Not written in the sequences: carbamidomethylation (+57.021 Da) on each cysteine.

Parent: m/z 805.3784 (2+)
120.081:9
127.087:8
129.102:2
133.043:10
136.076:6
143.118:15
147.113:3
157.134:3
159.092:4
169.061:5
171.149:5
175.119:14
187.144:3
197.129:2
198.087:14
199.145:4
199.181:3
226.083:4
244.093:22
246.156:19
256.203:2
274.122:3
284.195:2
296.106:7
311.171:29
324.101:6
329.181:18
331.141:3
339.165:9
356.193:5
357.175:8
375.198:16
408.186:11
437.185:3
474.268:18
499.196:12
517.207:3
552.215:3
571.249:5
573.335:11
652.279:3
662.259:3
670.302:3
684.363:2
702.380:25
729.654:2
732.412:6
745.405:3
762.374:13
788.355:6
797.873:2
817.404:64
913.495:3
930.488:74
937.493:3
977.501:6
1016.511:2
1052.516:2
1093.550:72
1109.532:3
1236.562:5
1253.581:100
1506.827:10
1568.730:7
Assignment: EGGICYLDEVVEAR (near certain)
Modified residues: only the fixed ones
Share of listed intensity explained: 74%
Organism: Pseudomonas aeruginosa
Observed mass: 1608.742 Da
Order taken from the database: E1-G3
Fragment assignments:
133.043,C(cam) immonium
136.076,Y immonium
169.061,b2-H2O
171.149,VV-CO internal
175.119,y1
199.145,VV internal
226.083,b3-H2O
244.093,b3
246.156,y2
274.122,IC internal
296.106,CY-CO internal
324.101,CY internal
329.181,a4
331.141,GIC internal
339.165,b4-H2O
357.175,b4
375.198,y3
437.185,ICY internal
474.268,y4
499.196,b5-H2O
517.207,b5
552.215,CYLD internal
573.335,y5
662.259,b6-H2O
684.363,y6-H2O
702.380,y6
817.404,y7
930.488,y8
1093.550,y9
1236.562,y10-NH3
1253.581,y10

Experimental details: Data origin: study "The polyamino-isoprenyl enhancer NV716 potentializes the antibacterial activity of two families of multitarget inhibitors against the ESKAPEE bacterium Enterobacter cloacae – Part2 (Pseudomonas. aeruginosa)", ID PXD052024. Taxon: Pseudomonas aeruginosa BWHPSA046. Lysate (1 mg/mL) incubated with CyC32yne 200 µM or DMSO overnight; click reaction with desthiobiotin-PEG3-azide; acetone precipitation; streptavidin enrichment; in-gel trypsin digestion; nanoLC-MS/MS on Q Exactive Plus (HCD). Conditions of this sample: strain: PAO1; material: total cell lysate; extract: streptavidin enrichment of desthiobiotin-clicked proteins. The protease here was trypsin. Run on Q Exactive Plus. Where isotope peaks gave a fragment's charge, it was converted to its singly charged m/z.